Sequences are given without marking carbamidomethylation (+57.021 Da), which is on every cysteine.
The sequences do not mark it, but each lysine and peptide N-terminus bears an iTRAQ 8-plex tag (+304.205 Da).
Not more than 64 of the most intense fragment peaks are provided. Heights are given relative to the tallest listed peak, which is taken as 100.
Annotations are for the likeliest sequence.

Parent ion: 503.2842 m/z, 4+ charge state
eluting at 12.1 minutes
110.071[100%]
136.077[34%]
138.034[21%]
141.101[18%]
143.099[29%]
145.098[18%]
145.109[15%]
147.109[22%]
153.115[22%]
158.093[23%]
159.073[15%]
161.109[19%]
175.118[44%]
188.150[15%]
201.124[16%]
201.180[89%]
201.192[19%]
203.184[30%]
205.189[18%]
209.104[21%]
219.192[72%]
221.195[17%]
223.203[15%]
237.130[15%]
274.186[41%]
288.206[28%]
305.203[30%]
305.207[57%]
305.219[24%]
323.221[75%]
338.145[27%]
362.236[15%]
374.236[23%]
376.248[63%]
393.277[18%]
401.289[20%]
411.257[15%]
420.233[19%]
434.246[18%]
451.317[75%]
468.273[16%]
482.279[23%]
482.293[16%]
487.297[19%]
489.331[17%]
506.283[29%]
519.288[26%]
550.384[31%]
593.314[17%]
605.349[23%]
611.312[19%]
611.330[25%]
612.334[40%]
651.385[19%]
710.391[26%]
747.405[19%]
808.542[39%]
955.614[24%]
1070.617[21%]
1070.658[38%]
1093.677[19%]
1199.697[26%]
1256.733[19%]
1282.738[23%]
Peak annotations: y(1) +R at 175.118 | y(2) +V at 274.186 | y(4) +AH at 482.279 | y(5) +E at 611.330 | y(6) +V at 710.391 | b(1) +A at 376.248 | b(2) +K at 808.542 | b(3) +F at 955.614 | b(5) +DE at 1199.697 | y(1)-NH3 at 158.093 | y(5)-H2O at 593.314 | int EAH at 338.145 | imm H at 110.071
Peptide: AKFDETVEAHVR
Match probability: 0.99
Alternative assignments: none in contention
Modified residues: only the fixed ones
Chemical formula: C75[13C]14H144N24[15N]2O26
Bond coverage: 9 of 11
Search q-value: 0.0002
Observed mass: 2009.108 Da

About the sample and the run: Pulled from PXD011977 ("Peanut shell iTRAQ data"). This one is from Arachis hypogaea. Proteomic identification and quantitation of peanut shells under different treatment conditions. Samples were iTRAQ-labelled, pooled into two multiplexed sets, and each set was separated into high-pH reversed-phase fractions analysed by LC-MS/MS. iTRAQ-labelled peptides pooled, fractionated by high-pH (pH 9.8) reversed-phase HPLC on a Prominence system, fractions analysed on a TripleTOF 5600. Enzymatic digestion was performed using trypsin. Instrument: TripleTOF 5600.